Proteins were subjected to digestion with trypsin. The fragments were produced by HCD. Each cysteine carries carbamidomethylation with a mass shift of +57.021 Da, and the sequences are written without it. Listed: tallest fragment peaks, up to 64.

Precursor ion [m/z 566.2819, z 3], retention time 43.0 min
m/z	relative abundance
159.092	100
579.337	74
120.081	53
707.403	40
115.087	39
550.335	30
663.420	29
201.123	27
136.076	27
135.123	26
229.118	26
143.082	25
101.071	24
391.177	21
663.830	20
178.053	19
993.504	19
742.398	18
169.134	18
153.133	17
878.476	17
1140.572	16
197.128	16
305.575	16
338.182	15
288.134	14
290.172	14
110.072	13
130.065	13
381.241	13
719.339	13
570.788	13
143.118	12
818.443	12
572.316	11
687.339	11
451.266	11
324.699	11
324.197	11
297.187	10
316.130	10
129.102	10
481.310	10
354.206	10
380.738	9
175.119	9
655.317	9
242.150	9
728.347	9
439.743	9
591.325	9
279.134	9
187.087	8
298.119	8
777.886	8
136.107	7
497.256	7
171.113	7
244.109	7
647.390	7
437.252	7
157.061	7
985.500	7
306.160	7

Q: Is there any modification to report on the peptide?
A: Yes, modified as follows: a heavy SILAC label on K9 and a heavy SILAC label on K15.

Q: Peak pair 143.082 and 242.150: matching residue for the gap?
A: That is a gap of 99.068, so it matches valine (V) (residue mass 99.068).

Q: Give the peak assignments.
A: 101.07 Q immonium; 115.09 a2; 120.08 F immonium; 135.12 y1-H2O; 136.11 y1-NH3; 143.08 b2; 153.13 y1; 159.09 W immonium; 242.15 b3; 297.19 y3; 439.74 y8²⁺; 497.26 y9²⁺; 570.79 y10²⁺; 572.32 y5; 655.32 y11-NH3²⁺; 663.83 y11²⁺; 687.34 y6; 719.34 y12-H2O²⁺; 728.35 y12²⁺; 777.89 y13²⁺; 878.48 y8; 993.50 y9; 1140.57 y10

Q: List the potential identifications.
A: AAVEWFDGK(+6.02)DFQGSK(+6.02) (confidence 99%)

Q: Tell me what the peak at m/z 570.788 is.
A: m/z 570.788 is y10²⁺: the last 10 residues (FDGKDFQGSK), charge 2+.